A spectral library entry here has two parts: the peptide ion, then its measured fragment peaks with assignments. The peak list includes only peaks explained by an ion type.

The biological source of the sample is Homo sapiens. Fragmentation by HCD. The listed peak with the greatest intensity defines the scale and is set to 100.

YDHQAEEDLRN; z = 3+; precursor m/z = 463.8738
110.073	20	imm H
133.061	6	y1
136.076	79	imm Y
225.101	5	internal DH-CO
253.094	35	internal DH
266.126	5	internal HQ
272.138	17	y2-NH3
272.615	5	b4^2
289.164	30	y2
372.652	5	b6^2
381.154	20	internal DHQ
385.221	6	y3-NH3
388.183	5	y6^2
398.147	6	b3-H2O
402.247	100	y3
416.160	27	b3
500.252	21	y4-NH3
517.275	69	y4
526.204	4	b4-H2O
527.194	6	b4-NH3
544.218	32	b4
598.235	6	b5-NH3
605.262	6	y10-NH3^2
613.776	8	y10^2
615.254	32	b5
628.316	43	y5-H2O
646.317	63	y5
744.305	20	b6
757.353	15	y6-H2O
775.356	31	y6
828.382	5	y7-H2O
974.454	6	y8
Estimated probability: 99%